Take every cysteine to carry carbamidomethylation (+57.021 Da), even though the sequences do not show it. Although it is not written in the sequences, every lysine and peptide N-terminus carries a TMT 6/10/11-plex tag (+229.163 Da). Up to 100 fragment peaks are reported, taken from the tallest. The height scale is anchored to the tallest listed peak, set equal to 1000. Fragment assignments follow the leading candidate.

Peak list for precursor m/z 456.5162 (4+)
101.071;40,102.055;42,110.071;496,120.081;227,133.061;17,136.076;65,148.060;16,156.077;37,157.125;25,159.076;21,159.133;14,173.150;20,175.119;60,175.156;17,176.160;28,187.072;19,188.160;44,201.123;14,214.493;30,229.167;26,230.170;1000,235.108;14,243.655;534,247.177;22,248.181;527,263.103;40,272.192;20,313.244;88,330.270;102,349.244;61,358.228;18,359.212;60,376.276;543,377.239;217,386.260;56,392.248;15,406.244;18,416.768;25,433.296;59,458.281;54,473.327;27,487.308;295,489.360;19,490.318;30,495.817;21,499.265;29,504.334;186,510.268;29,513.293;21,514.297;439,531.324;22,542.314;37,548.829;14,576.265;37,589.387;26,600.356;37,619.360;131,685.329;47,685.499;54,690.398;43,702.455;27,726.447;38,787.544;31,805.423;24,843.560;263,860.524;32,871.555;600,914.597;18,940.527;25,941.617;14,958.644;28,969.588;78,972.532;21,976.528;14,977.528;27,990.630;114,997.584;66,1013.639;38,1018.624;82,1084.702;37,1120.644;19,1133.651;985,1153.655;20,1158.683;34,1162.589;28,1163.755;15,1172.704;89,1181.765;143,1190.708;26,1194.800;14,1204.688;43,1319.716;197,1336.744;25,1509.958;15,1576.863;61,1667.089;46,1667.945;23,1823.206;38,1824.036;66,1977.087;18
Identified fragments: 376.28 y1 +K, 504.33 y2 +Q, 619.36 y3 +D, 690.40 y4 +A, 805.42 y5 +D, 377.24 b1 +F, 514.30 b2 +H, 871.56 b3 +K, 1018.62 b4 +F, 1133.65 b5 +D, 1204.69 b6 +A, 1319.72 b7 +D, 487.31 y2-NH3, 349.24 a1, 843.56 a3, 990.63 a4, 159.08 internal DA-CO, 187.07 internal DA, 235.11 internal FD-CO, 263.10 internal FD, 101.07 imm Q, 110.07 imm H, 120.08 imm F, 230.17 tag ion
Candidate: FHKFDADQK
Confidence: confident, 99%
Modifications: only the fixed ones | Formula: C76[13C]12H134N17[15N]3O21 | Monoisotopic mass: 1822.0346 Da | Mass error: +0.6 ppm | Share of listed intensity explained: 62% | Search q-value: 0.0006 | From protein: Glycerol-3-phosphate dehydrogenase, mitochondrial (GPD2, P43304) | Position in protein: 632-640 | Order not fixed by the main ion series: none

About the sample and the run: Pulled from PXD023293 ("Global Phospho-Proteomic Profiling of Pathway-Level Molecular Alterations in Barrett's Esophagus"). Material from Homo sapiens was analysed. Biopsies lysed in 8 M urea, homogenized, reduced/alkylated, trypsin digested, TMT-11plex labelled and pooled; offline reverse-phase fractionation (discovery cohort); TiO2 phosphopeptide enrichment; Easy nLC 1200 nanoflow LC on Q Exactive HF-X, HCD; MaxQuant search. Conditions of this sample: material: esophageal biopsy; multiplexed: Barrett's esophagus, paired adjacent normal and non-Barrett's control biopsies. Digested with trypsin. Instrument = Q Exactive HF-X. The peak lists were processed by MaxQuant, which moves fragments of known charge to their 1+ m/z.